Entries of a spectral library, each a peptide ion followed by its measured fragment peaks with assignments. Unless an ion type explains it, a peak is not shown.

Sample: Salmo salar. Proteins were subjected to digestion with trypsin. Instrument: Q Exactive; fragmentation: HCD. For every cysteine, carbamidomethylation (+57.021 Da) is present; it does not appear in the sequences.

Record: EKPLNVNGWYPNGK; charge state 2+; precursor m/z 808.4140
m/z 1341.664 I 0.054 [y12-17] / m/z 1184.569 I 0.043 [b10-17] / m/z 1148.542 I 0.093 [y10] / m/z 1034.509 I 0.063 [y9] / m/z 935.438 I 0.146 [y8] / m/z 821.394 I 0.117 [y7] / m/z 764.361 I 0.033 [y6] / m/z 679.843 I 0.110 [y12^2+]
m/z 671.333 I 0.033 [y12-17^2+] / m/z 578.295 I 0.172 [y5] / m/z 561.271 I 0.035 [y5-17] / m/z 538.300 I 0.036 [int. PLNVN] / m/z 450.271 I 0.034 [b4-18] / m/z 424.253 I 0.089 [int. PLNV] / m/z 415.230 I 0.889 [y4] / m/z 398.203 I 0.209 [y4-17]
m/z 397.220 I 0.096 [y4-18] / m/z 358.152 I 0.048 [int. NGW] / m/z 328.159 I 0.033 [int. NVN] / m/z 325.187 I 0.303 [int. PLN] / m/z 318.177 I 0.094 [y3] / m/z 301.150 I 0.072 [y3-17] / m/z 269.123 I 0.036 [int. PNG] / m/z 258.145 I 0.078 [b2]
m/z 241.117 I 0.033 [b2-17] / m/z 240.134 I 0.420 [b2-18] / m/z 214.118 I 0.036 [int. NV] / m/z 212.103 I 0.081 [int. PN] / m/z 211.144 I 0.157 [int. PL] / m/z 204.135 I 0.189 [y2] / m/z 186.124 I 0.068 [y2-18] / m/z 183.149 I 0.334 [int. PL-28]
m/z 159.092 I 0.065 [imm W] / m/z 147.113 I 0.081 [y1] / m/z 136.076 I 0.096 [imm Y] / m/z 129.102 I 1.000 [y1-18]
Chance of being right: 99%

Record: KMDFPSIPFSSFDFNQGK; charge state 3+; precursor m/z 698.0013
m/z 1176.509 I 0.123 [y10] / m/z 1029.452 I 0.309 [y9] / m/z 942.423 I 0.231 [y8] / m/z 855.392 I 0.229 [y7] / m/z 819.407 I 0.637 [b7] / m/z 801.389 I 0.227 [b7-18] / m/z 708.335 I 0.460 [y6] / m/z 706.322 I 0.235 [b6]
m/z 688.311 I 0.204 [b6-18] / m/z 637.294 I 0.262 [y11^2+] / m/z 628.283 I 0.157 [y11-18^2+] / m/z 619.284 I 0.085 [b5] / m/z 593.307 I 0.320 [y5] / m/z 576.279 I 0.135 [y5-17] / m/z 522.238 I 0.097 [b4] / m/z 494.239 I 0.088 [a4]
m/z 446.236 I 0.247 [y4] / m/z 437.168 I 0.084 [int. SSFD] / m/z 375.172 I 0.076 [b3] / m/z 357.160 I 0.077 [b3-18] / m/z 332.194 I 0.093 [y3] / m/z 332.160 I 0.216 [int. FPS] / m/z 315.167 I 0.234 [y3-17] / m/z 314.150 I 0.172 [int. FPS-18]
m/z 298.176 I 0.246 [int. PSI] / m/z 280.165 I 0.184 [int. PSI-18] / m/z 263.102 I 0.146 [int. DF] / m/z 245.128 I 0.603 [int. FP] / m/z 235.108 I 0.189 [int. FS] / m/z 217.134 I 0.980 [int. FP-28] / m/z 207.113 I 0.176 [int. FS-28] / m/z 204.135 I 0.236 [y2]
m/z 186.124 I 0.104 [y2-18] / m/z 185.093 I 0.122 [int. PS] / m/z 167.082 I 0.126 [int. PS-18] / m/z 129.102 I 0.205 [y1-18] / m/z 120.081 I 1.000 [imm F] / m/z 101.071 I 0.073 [imm Q]
Chance of being right: 99%

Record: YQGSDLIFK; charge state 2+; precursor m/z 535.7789
m/z 890.461 I 0.074 [y8-17] / m/z 779.428 I 0.161 [y7] / m/z 520.349 I 0.035 [y4] / m/z 445.242 I 0.050 [y8-18^2+] / m/z 407.263 I 0.041 [y3] / m/z 373.171 I 0.077 [int. GSDL] / m/z 294.181 I 0.201 [y2] / m/z 292.129 I 0.078 [b2]
m/z 276.171 I 0.032 [y2-18] / m/z 275.102 I 0.073 [b2-17] / m/z 260.087 I 0.055 [int. GSD] / m/z 147.113 I 0.123 [y1] / m/z 136.076 I 1.000 [imm Y] / m/z 130.086 I 0.088 [y1-17] / m/z 129.102 I 0.107 [y1-18] / m/z 120.081 I 0.060 [imm F]
Chance of being right: 99%

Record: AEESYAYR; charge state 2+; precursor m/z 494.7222
m/z 899.382 I 0.041 [y7-18] / m/z 788.356 I 0.568 [y6] / m/z 770.349 I 0.102 [y6-18] / m/z 659.314 I 0.447 [y5] / m/z 572.283 I 0.193 [y4] / m/z 409.219 I 0.258 [y3] / m/z 392.191 I 0.041 [y3-17] / m/z 338.181 I 0.147 [y2]
m/z 322.140 I 0.034 [int. SYA] / m/z 321.156 I 0.115 [y2-17] / m/z 286.644 I 0.034 [y4^2+] / m/z 251.102 I 0.045 [int. SY] / m/z 235.107 I 0.058 [int. YA] / m/z 223.107 I 0.053 [int. SY-28] / m/z 217.082 I 0.034 [int. ES] / m/z 207.113 I 0.049 [int. YA-28]
m/z 201.087 I 0.592 [b2] / m/z 199.071 I 0.045 [int. ES-18] / m/z 175.119 I 0.273 [y1] / m/z 173.092 I 1.000 [a2] / m/z 158.092 I 0.057 [y1-17] / m/z 136.076 I 0.329 [imm Y] / m/z 102.055 I 0.345 [imm E]
Chance of being right: 99%

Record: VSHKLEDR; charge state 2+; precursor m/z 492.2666
m/z 797.427 I 0.106 [y6] / m/z 660.370 I 0.787 [y5] / m/z 532.273 I 0.633 [y4] / m/z 483.262 I 0.133 [precursor-18^2+] / m/z 442.734 I 0.566 [y7^2+] / m/z 419.189 I 0.156 [y3] / m/z 399.218 I 1.000 [y6^2+] / m/z 390.704 I 0.103 [y6-17^2+]
m/z 324.167 I 0.132 [b3] / m/z 306.157 I 0.163 [b3-18] / m/z 290.145 I 0.356 [y2] / m/z 266.162 I 0.126 [int. HK] / m/z 225.099 I 0.374 [int. SH] / m/z 187.108 I 0.101 [b2] / m/z 175.119 I 0.596 [y1] / m/z 110.072 I 0.688 [imm H]
Chance of being right: 99%

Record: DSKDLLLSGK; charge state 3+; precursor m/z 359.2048
m/z 672.356 I 0.091 [b6] / m/z 654.342 I 0.027 [b6-18] / m/z 559.272 I 0.362 [b5] / m/z 541.261 I 0.109 [b5-18] / m/z 531.275 I 0.065 [a5] / m/z 517.333 I 0.036 [y5] / m/z 470.298 I 0.029 [int. KDLL] / m/z 446.187 I 0.249 [b4]
m/z 444.246 I 0.056 [int. SKDL] / m/z 428.177 I 0.088 [b4-18] / m/z 404.250 I 0.561 [y4] / m/z 386.239 I 0.091 [y4-18] / m/z 357.214 I 0.081 [int. KDL] / m/z 331.161 I 0.106 [b3] / m/z 313.150 I 0.082 [b3-18] / m/z 291.166 I 1.000 [y3]
m/z 273.155 I 0.044 [y3-18] / m/z 244.129 I 0.041 [int. KD] / m/z 229.118 I 0.043 [int. DL] / m/z 227.175 I 0.027 [int. LL] / m/z 216.134 I 0.056 [int. SK] / m/z 204.134 I 0.677 [y2] / m/z 202.628 I 0.076 [y4^2+] / m/z 201.123 I 0.092 [int. LS]
m/z 199.180 I 0.056 [int. LL-28] / m/z 198.124 I 0.027 [int. SK-18] / m/z 187.108 I 0.056 [y2-17] / m/z 186.123 I 0.193 [y2-18] / m/z 183.113 I 0.026 [int. LS-18] / m/z 175.071 I 0.033 [a2] / m/z 173.129 I 0.058 [int. LS-28] / m/z 147.113 I 0.419 [y1]
m/z 145.060 I 0.038 [int. SG] / m/z 130.086 I 0.337 [y1-17] / m/z 129.102 I 0.767 [y1-18] / m/z 101.108 I 0.027 [imm K]
Chance of being right: 98%